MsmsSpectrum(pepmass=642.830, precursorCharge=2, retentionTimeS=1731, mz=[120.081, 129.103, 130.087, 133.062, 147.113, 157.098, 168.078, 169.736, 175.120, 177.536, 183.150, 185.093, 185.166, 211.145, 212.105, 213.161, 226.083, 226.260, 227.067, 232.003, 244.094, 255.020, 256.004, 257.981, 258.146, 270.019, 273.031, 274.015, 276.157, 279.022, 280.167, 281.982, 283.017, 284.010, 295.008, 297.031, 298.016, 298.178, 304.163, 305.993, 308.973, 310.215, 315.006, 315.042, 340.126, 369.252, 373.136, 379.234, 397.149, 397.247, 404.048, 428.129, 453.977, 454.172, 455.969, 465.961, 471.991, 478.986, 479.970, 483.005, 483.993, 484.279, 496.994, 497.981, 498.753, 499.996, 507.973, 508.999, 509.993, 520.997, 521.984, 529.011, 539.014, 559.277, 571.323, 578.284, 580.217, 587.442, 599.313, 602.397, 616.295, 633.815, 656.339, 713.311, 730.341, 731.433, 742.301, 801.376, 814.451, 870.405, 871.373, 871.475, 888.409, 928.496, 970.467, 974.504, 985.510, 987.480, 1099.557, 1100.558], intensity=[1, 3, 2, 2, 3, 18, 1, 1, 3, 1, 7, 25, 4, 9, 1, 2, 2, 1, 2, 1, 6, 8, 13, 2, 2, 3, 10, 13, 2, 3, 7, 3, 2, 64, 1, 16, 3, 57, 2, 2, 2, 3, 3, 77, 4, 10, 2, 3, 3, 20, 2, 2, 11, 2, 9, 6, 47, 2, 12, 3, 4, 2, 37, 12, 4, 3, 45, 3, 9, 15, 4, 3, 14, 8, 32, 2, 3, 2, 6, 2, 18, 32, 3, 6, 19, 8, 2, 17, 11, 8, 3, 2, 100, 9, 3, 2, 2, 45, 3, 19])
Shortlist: {"SPLVSANGPGEEK": "99%"}
Matched intensity: 40% | Bond coverage: 10 of 12 | Precursor neutral mass: 1283.645 Da | Residues whose order the peaks leave open: P9-E11
Marked peaks: y9 at 888.41; b3 at 298.18; y10 at 987.48; b2 at 185.09; b4 at 397.25; y11 at 1100.56; y7 at 730.34; y6 at 616.30; a2 at 157.10; y8 at 801.38; a4 at 369.25; int. PL at 211.15; y5 at 559.28; y9-18 at 870.41; int. PL-28 at 183.15; b3-18 at 280.17; y12^2+ at 599.31; y7-17 at 713.31; int. LV-28 at 185.17; int. PLV at 310.22; y1-18 at 129.10; b4-18 at 379.23; y1 at 147.11; y2-18 at 258.15; b5 at 484.28; y2 at 276.16; int. LV at 213.16; y1-17 at 130.09; int. GPG at 212.11

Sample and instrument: The sample analysed here came from Homo sapiens. The data were collected using HCD fragmentation.